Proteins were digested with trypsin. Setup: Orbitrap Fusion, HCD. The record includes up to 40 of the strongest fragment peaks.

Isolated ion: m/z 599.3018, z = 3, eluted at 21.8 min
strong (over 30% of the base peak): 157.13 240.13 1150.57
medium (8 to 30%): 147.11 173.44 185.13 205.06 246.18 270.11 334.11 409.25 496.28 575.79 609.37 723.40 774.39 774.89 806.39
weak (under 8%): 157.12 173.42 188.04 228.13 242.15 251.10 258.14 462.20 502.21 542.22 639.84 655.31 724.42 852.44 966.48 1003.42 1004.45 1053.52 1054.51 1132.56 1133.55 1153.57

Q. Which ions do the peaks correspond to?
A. [(147.11, "y1 +K"), (246.18, "y2 +V"), (409.25, "y3 +Y"), (496.28, "y4 +S"), (723.40, "y6 +NI"), (852.44, "y7 +E"), (966.48, "y8 +N"), (1053.52, "y9 +S"), (1150.57, "y10 +P"), (575.79, "y10++"), (639.84, "y11++ +K"), (806.39, "y14++ +GM[Oxidation]E"), (185.13, "b2 +AL"), (242.15, "b3 +G"), (1132.56, "y10-H2O"), (1133.55, "y10-NH3"), (774.39, "y14-CH4SO++"), (157.13, "a2"), (205.06, "internal GM[Oxidation]"), (228.13, "internal NI"), (240.13, "internal EK-H2O"), (251.10, "internal SY"), (258.14, "internal EK"), (334.11, "internal GM[Oxidation]E"), (462.20, "internal GM[Oxidation]EK"), (542.22, "internal PSNEN"), (774.89, "y14-CH4SO++ iso1")]

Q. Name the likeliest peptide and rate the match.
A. ALGM[Oxidation]EKPSNENISYVK
Probability: 0.99
Next best: -

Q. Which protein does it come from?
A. ABC-type transport system, sugar-family extracellular solute-binding protein (CD630_08730, Q18A65), residues 321 to 336.

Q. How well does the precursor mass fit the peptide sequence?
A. The calculated m/z comes out at 599.3013, for an error of +0.8 ppm.